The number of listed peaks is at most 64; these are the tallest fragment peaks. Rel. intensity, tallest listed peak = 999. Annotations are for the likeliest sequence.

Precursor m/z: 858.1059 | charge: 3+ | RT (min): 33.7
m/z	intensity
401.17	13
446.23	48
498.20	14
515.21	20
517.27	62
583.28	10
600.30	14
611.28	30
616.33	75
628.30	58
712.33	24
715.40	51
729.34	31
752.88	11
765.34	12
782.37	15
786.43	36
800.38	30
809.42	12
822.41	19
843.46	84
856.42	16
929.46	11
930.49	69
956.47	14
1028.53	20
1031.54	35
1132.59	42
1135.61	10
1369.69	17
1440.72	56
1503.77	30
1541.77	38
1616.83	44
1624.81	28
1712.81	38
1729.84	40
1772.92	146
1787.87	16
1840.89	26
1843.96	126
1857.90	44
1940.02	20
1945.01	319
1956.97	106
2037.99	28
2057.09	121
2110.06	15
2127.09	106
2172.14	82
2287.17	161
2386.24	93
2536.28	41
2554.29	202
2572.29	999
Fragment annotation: 446.23 y4, 517.27 y5, 616.33 y6, 715.40 y7, 786.43 y8, 843.46 y9, 930.49 y10, 1031.54 y11, 1132.59 y12, 1616.83 y16, 1772.92 y18, 1843.96 y19, 1945.01 y20, 2172.14 y22, 2287.17 y23, 2386.24 y24, 401.17 b4, 515.21 b5, 628.30 b6, 729.34 b7, 800.38 b8, 956.47 b10, 1369.69 b13, 1440.72 b14, 1541.77 b15, 1729.84 b17, 1857.90 b19, 929.46 b19(2+), 1956.97 b20, 1028.53 b21(2+), 2127.09 b22, 611.28 b6-17, 712.33 b7-17, 782.37 b8-18, 1624.81 b16-18, 1712.81 b17-17, 856.42 b17-18(2+), 1840.89 b19-17, 2110.06 b22-17, 600.30 a6, 2572.29 p
Best hit: ADVDNLTAGVIHYATTSGAVVAPDSK - 0.99
Theoretical neutral mass: 2571.2817 Da
Precursor mass error: +5.5 ppm
Matched intensity: 86%
Backbone bonds with an ion: 18 of 25
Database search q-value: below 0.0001

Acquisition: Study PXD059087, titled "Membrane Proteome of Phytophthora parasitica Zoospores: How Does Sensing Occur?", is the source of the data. Organism(s): Phytophthora nicotianae. Digested with trypsin. Instrument: timsTOF Pro.